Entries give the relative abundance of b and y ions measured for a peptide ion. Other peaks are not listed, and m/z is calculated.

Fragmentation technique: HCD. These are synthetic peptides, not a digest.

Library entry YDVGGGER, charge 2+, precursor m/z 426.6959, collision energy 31
mass_to_charge: 175.12; int: 160; ion: y1
mass_to_charge: 279.10; int: 470; ion: b2
mass_to_charge: 361.18; int: 30; ion: y3
mass_to_charge: 418.20; int: 170; ion: y4
mass_to_charge: 475.23; int: 1000; ion: y5
mass_to_charge: 574.29; int: 860; ion: y6
mass_to_charge: 689.32; int: 480; ion: y7

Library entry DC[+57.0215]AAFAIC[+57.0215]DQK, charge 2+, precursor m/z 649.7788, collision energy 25
mass_to_charge: 147.11; int: 30; ion: y1
mass_to_charge: 275.17; int: 110; ion: y2
mass_to_charge: 276.06; int: 440; ion: b2
mass_to_charge: 347.10; int: 680; ion: b3
mass_to_charge: 390.20; int: 90; ion: y3
mass_to_charge: 418.14; int: 450; ion: b4
mass_to_charge: 550.23; int: 410; ion: y4
mass_to_charge: 565.21; int: 160; ion: b5
mass_to_charge: 636.24; int: 160; ion: b6
mass_to_charge: 663.31; int: 400; ion: y5
mass_to_charge: 734.35; int: 690; ion: y6
mass_to_charge: 749.33; int: 70; ion: b7
mass_to_charge: 881.42; int: 1000; ion: y7
mass_to_charge: 952.46; int: 670; ion: y8
mass_to_charge: 1023.49; int: 600; ion: y9

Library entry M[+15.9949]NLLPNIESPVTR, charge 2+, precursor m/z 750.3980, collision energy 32
mass_to_charge: 175.12; int: 20; ion: y1
mass_to_charge: 262.09; int: 430; ion: b2
mass_to_charge: 375.17; int: 770; ion: b3
mass_to_charge: 472.29; int: 30; ion: y4
mass_to_charge: 488.25; int: 60; ion: b4
mass_to_charge: 506.77; int: 40; ion: y9++
mass_to_charge: 559.32; int: 90; ion: y5
mass_to_charge: 563.32; int: 10; ion: y10++
mass_to_charge: 688.36; int: 60; ion: y6
mass_to_charge: 801.45; int: 20; ion: y7
mass_to_charge: 915.49; int: 30; ion: y8
mass_to_charge: 1012.54; int: 1000; ion: y9
mass_to_charge: 1125.63; int: 140; ion: y10
mass_to_charge: 1238.71; int: 30; ion: y11

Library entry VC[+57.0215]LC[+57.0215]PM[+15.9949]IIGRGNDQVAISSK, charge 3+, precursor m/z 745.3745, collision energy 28
mass_to_charge: 147.11; int: 40; ion: y1
mass_to_charge: 234.14; int: 50; ion: y2
mass_to_charge: 260.11; int: 530; ion: b2
mass_to_charge: 321.18; int: 110; ion: y3
mass_to_charge: 373.19; int: 170; ion: b3
mass_to_charge: 434.26; int: 40; ion: y4
mass_to_charge: 505.30; int: 40; ion: y5
mass_to_charge: 533.22; int: 50; ion: b4
mass_to_charge: 616.32; int: 70; ion: y12++
mass_to_charge: 672.87; int: 50; ion: y13++
mass_to_charge: 729.41; int: 20; ion: y14++
mass_to_charge: 732.43; int: 40; ion: y7
mass_to_charge: 802.92; int: 20; ion: y15++
mass_to_charge: 851.45; int: 1000; ion: y16++
mass_to_charge: 900.93; int: 10; ion: b16++
mass_to_charge: 931.47; int: 530; ion: y17++
mass_to_charge: 988.01; int: 880; ion: y18++
mass_to_charge: 1003.48; int: 20; ion: b8
mass_to_charge: 1018.52; int: 50; ion: y10
mass_to_charge: 1068.02; int: 120; ion: y19++

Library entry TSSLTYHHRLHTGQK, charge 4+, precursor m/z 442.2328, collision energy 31
mass_to_charge: 147.11; int: 120; ion: y1
mass_to_charge: 189.09; int: 200; ion: b2
mass_to_charge: 275.17; int: 10; ion: y2
mass_to_charge: 332.19; int: 70; ion: y3
mass_to_charge: 371.87; int: 60; ion: y9+++
mass_to_charge: 389.20; int: 20; ion: b4
mass_to_charge: 420.25; int: 80; ion: y7++
mass_to_charge: 426.23; int: 30; ion: y10+++
mass_to_charge: 433.24; int: 120; ion: y4
mass_to_charge: 445.23; int: 10; ion: b11+++
mass_to_charge: 459.91; int: 210; ion: y11+++
mass_to_charge: 488.78; int: 360; ion: y8++
mass_to_charge: 497.60; int: 230; ion: y12+++
mass_to_charge: 526.61; int: 360; ion: y13+++
mass_to_charge: 555.63; int: 290; ion: y14+++
mass_to_charge: 557.30; int: 390; ion: y9++
mass_to_charge: 570.30; int: 60; ion: y5
mass_to_charge: 638.84; int: 340; ion: y10++
mass_to_charge: 667.34; int: 30; ion: b11++
mass_to_charge: 683.38; int: 30; ion: y6
mass_to_charge: 689.36; int: 1000; ion: y11++
mass_to_charge: 745.90; int: 260; ion: y12++
mass_to_charge: 789.42; int: 60; ion: y13++
mass_to_charge: 839.48; int: 30; ion: y7
mass_to_charge: 976.54; int: 70; ion: y8

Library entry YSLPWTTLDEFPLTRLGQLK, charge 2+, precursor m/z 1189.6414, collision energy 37
mass_to_charge: 147.11; int: 80; ion: y1
mass_to_charge: 251.10; int: 130; ion: b2
mass_to_charge: 260.20; int: 70; ion: y2
mass_to_charge: 445.28; int: 60; ion: y4
mass_to_charge: 461.24; int: 30; ion: b4
mass_to_charge: 558.36; int: 80; ion: y5
mass_to_charge: 714.46; int: 80; ion: y6
mass_to_charge: 815.51; int: 100; ion: y7
mass_to_charge: 866.49; int: 60; ion: y15++
mass_to_charge: 928.59; int: 50; ion: y8
mass_to_charge: 959.53; int: 60; ion: y16++
mass_to_charge: 1008.05; int: 150; ion: y17++
mass_to_charge: 1025.65; int: 1000; ion: y9
mass_to_charge: 1172.71; int: 490; ion: y10
mass_to_charge: 1301.76; int: 490; ion: y11
mass_to_charge: 1416.78; int: 520; ion: y12
mass_to_charge: 1529.87; int: 330; ion: y13
mass_to_charge: 1630.92; int: 340; ion: y14
mass_to_charge: 1731.96; int: 290; ion: y15
mass_to_charge: 1918.04; int: 60; ion: y16

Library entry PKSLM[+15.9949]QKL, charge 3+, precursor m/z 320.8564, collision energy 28
mass_to_charge: 132.10; int: 1000; ion: y1
mass_to_charge: 157.10; int: 31; ion: b3++
mass_to_charge: 213.64; int: 62; ion: b4++
mass_to_charge: 226.15; int: 906; ion: b2
mass_to_charge: 260.20; int: 875; ion: y2
mass_to_charge: 268.15; int: 94; ion: y4++
mass_to_charge: 287.16; int: 62; ion: b5++
mass_to_charge: 313.19; int: 500; ion: b3
mass_to_charge: 324.69; int: 31; ion: y5++
mass_to_charge: 351.19; int: 250; ion: b6++
mass_to_charge: 388.26; int: 344; ion: y3
mass_to_charge: 415.23; int: 312; ion: b7++
mass_to_charge: 426.27; int: 250; ion: b4
mass_to_charge: 432.25; int: 750; ion: y7++
mass_to_charge: 535.29; int: 500; ion: y4
mass_to_charge: 573.31; int: 188; ion: b5
mass_to_charge: 648.37; int: 125; ion: y5
mass_to_charge: 701.37; int: 156; ion: b6
mass_to_charge: 735.41; int: 281; ion: y6

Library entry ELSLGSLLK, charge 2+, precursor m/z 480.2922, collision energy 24
mass_to_charge: 147.11; int: 120; ion: y1
mass_to_charge: 243.13; int: 120; ion: b2
mass_to_charge: 260.20; int: 70; ion: y2
mass_to_charge: 315.71; int: 40; ion: y6++
mass_to_charge: 330.17; int: 20; ion: b3
mass_to_charge: 359.23; int: 140; ion: y7++
mass_to_charge: 373.28; int: 40; ion: y3
mass_to_charge: 415.77; int: 20; ion: y8++
mass_to_charge: 460.31; int: 80; ion: y4
mass_to_charge: 517.33; int: 1000; ion: y5
mass_to_charge: 630.42; int: 200; ion: y6
mass_to_charge: 717.45; int: 650; ion: y7
mass_to_charge: 830.53; int: 10; ion: y8

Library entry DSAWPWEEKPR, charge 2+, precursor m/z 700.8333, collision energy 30
mass_to_charge: 203.07; int: 20; ion: b2
mass_to_charge: 272.17; int: 50; ion: y2
mass_to_charge: 274.10; int: 90; ion: b3
mass_to_charge: 400.27; int: 40; ion: y3
mass_to_charge: 422.72; int: 20; ion: y6++
mass_to_charge: 460.18; int: 60; ion: b4
mass_to_charge: 471.25; int: 380; ion: y7++
mass_to_charge: 529.31; int: 40; ion: y4
mass_to_charge: 564.29; int: 120; ion: y8++
mass_to_charge: 599.80; int: 20; ion: y9++
mass_to_charge: 643.32; int: 20; ion: y10++
mass_to_charge: 658.35; int: 70; ion: y5
mass_to_charge: 844.43; int: 80; ion: y6
mass_to_charge: 941.48; int: 1000; ion: y7
mass_to_charge: 1127.56; int: 50; ion: y8
mass_to_charge: 1198.60; int: 10; ion: y9